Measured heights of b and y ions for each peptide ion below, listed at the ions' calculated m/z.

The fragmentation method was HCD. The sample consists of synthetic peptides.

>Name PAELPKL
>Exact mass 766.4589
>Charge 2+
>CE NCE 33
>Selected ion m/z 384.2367
m/z Intensity Ion
132.102 32 y1
169.097 61 b2
260.197 28 y2
298.140 93 b3
357.250 100 y3
411.224 52 b4
470.334 12 y4
508.277 10 b5
599.376 6 y5
670.413 23 y6

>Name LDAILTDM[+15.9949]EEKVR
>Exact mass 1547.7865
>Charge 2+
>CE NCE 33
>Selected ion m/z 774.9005
m/z Intensity Ion
175.119 10 y1
229.118 42 b2
274.187 5 y2
300.155 100 b3
402.282 7 y3
413.239 25 b4
461.719 2 y7^2
512.242 9 y8^2
526.324 2 b5
531.325 6 y4
568.784 16 y9^2
625.326 9 y10^2
660.367 6 y5
660.845 9 y11^2
718.359 5 y12^2
807.403 11 y6
922.430 14 y7
1023.478 42 y8
1136.562 38 y9
1249.646 3 y10
1320.683 2 y11

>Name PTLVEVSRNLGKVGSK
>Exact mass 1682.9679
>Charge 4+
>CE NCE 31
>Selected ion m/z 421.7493
m/z Intensity Ion
147.113 46 y1
195.621 5 y4^2
199.108 24 b2
234.145 26 y2
268.164 3 y8^3
288.179 31 y6^2
291.166 41 y3
312.192 14 b3
344.721 4 y7^2
382.231 7 y11^3
390.235 34 y4
401.743 29 y8^2
411.260 10 b4
432.254 2 b12^3
441.756 9 b8^2
458.268 10 y13^3
465.277 3 b13^3
484.284 4 b14^3
495.963 7 y14^3
498.777 64 b9^2
513.295 4 b15^3
518.330 12 y5
523.309 28 y10^2
529.646 4 y15^3
540.303 10 b5
555.319 20 b10^2
572.844 34 y11^2
575.351 14 y6
583.830 11 b11^2
637.365 100 y12^2
647.878 7 b12^2
686.899 100 y13^2
743.441 8 y14^2
802.478 2 y8
996.547 5 b9